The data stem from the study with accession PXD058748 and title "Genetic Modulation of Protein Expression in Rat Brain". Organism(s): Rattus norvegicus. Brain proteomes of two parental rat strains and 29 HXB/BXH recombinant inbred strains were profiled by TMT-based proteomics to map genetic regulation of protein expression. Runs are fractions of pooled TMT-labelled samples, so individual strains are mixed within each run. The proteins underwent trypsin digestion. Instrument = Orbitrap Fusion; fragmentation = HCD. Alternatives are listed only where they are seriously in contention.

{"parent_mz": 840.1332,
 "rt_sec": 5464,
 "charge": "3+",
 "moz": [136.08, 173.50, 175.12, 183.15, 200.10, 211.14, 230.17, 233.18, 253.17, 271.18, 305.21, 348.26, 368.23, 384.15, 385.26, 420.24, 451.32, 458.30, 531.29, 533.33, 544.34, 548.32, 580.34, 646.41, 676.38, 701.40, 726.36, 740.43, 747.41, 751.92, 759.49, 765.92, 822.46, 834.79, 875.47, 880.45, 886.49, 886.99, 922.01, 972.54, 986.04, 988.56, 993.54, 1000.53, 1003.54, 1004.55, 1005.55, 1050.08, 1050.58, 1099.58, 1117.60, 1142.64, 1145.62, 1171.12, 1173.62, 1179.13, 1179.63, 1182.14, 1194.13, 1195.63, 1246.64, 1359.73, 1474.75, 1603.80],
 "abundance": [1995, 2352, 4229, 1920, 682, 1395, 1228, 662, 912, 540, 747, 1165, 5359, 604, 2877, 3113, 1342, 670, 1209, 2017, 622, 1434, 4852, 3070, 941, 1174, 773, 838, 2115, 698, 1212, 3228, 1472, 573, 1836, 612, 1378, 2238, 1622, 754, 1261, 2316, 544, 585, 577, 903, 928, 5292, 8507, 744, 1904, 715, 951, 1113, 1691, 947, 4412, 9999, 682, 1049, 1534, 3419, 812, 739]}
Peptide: (tmtpro)-DIILREDLEELQAQYPIR
Match confidence: high, 99%
Other candidates: none found
Mods: a TMTpro tag on the N-terminus; Theoretical neutral mass: 2517.3763 Da; Error: +0.6 ppm; Share of listed intensity explained: 69%; Bond coverage: 16 of 17; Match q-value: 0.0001; Protein match: NADH-cytochrome b5 reductase 1 (Cyb5r1, Q5EB81); Residues: 219-236; Taxon: Rattus norvegicus; Precursor neutral mass: 2517.378 Da
Peak labels: [(136.08, "Imm-Y"), (175.12, "y1"), (183.15, "internal-PI-CO"), (200.10, "internal-QA"), (211.14, "internal-PI"), (271.18, "y2-NH3"), (305.21, "tag ion"), (368.23, "y3-NH3"), (385.26, "y3"), (420.24, "b1"), (458.30, "b5²⁺"), (531.29, "y4-NH3"), (533.33, "b2"), (548.32, "y4"), (580.34, "b7²⁺"), (646.41, "b3"), (676.38, "y5"), (701.40, "b9²⁺"), (747.41, "y6"), (759.49, "b4"), (765.92, "b10²⁺"), (822.46, "b11²⁺"), (875.47, "y7"), (880.45, "y14²⁺"), (886.49, "b12²⁺"), (886.99, "b12²⁺+i"), (922.01, "b13²⁺"), (986.04, "b14²⁺"), (988.56, "y8"), (993.54, "y16²⁺"), (1050.08, "y17²⁺"), (1050.58, "y17²⁺+i"), (1099.58, "y9-H2O"), (1117.60, "y9"), (1142.64, "b7-NH3"), (1246.64, "y10"), (1359.73, "y11"), (1474.75, "y12"), (1603.80, "y13")]